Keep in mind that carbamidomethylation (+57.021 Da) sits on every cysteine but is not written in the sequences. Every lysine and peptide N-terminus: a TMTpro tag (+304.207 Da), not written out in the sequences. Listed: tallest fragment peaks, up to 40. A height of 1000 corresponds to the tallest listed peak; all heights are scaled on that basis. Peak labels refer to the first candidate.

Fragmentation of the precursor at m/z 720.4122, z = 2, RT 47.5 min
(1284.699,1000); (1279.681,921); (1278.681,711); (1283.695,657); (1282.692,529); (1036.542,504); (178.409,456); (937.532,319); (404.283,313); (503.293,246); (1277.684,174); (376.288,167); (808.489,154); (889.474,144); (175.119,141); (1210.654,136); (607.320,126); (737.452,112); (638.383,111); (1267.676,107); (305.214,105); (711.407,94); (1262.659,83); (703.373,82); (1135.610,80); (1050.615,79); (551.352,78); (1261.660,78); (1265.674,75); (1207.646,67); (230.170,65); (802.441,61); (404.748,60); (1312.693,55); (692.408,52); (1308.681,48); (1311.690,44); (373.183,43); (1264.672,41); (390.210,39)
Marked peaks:
1036.542 → y9+
937.532 → b6+
404.283 → b1+
503.293 → y4+
376.288 → a1+
808.489 → b5+
889.474 → y8+
175.119 → y1+
737.452 → b4+
638.383 → b3+
305.214 → whole tag
711.407 → precursor-H2O++
703.373 → y6+
1050.615 → b7+
551.352 → b2+
802.441 → y7+
373.183 → y3-NH3+
390.210 → y3+
Putative IDs:
1. VFSVAELQSR | 99%
Chemical formula: C58[13C]7H107N15[15N]2O19
Mass error: -0.4 ppm
Cleavages seen: 8 of 9
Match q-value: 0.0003
Observed mass: 1438.810 Da
Order not fixed by the main ion series: Q8-S9

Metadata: The sample under study is from Homo sapiens. Sample conditions: strain: HCT116; material: cell lysate; extract: soluble fraction after 48-58 °C heat gradient; multiplexed treatments: water control, O-acetyl-ADP-ribose, ADP-ribose, nicotinamide, NAD, AMP (1 mM each). The peptides come from proteins digested with trypsin. Which instrument and fragmentation? Orbitrap Fusion Lumos and HCD.